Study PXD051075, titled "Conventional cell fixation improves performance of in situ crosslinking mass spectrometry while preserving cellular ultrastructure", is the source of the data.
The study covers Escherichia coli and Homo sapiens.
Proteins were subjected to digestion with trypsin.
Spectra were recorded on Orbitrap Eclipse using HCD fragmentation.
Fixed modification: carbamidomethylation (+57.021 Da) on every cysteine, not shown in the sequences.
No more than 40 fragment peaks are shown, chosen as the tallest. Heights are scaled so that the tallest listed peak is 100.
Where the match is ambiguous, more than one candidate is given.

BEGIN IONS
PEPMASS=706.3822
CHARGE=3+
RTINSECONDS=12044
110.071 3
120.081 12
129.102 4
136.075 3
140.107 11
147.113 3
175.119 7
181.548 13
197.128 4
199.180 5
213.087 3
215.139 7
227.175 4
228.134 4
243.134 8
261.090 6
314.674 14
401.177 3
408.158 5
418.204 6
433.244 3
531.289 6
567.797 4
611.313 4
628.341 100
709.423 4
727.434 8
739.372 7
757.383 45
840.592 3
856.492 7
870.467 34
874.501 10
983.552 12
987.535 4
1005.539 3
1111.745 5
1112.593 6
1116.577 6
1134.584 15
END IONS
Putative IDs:
#1 LTVQTK(prop)FMELLEPLNER: fairly confident, 85%
Formula: C95H157N23O29S
Monoisotopic mass: 2116.1238 Da
Mass error: +0.4 ppm
Intensity explained: 88%
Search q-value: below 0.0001
Protein: Spectrin beta chain, non-erythrocytic 1 (SPTBN1, Q01082)
Species: Homo sapiens
Order taken from the database: L1-T2, V3-K6, N15-E16
Annotated peaks:
m/z 175.119: y1
m/z 418.204: y3
m/z 531.289: y4
m/z 628.341: y5
m/z 314.674: y5(2+)
m/z 757.383: y6
m/z 870.467: y7
m/z 983.552: y8
m/z 1112.593: y9
m/z 215.139: b2
m/z 727.434: b6
m/z 874.501: b7
m/z 1005.539: b8
m/z 1134.584: b9
m/z 567.797: b9(2+)
m/z 401.177: y3-NH3
m/z 611.313: y5-NH3
m/z 739.372: y6-H2O
m/z 197.128: b2-H2O
m/z 709.423: b6-H2O
m/z 856.492: b7-H2O
m/z 987.535: b8-H2O
m/z 1116.577: b9-H2O
m/z 199.180: int LL-CO
m/z 227.175: int LL
m/z 228.134: int VQ
m/z 243.134: int EL
m/z 261.090: int ME
m/z 408.158: int FME
m/z 433.244: int TK(prop)F
m/z 120.081: F immonium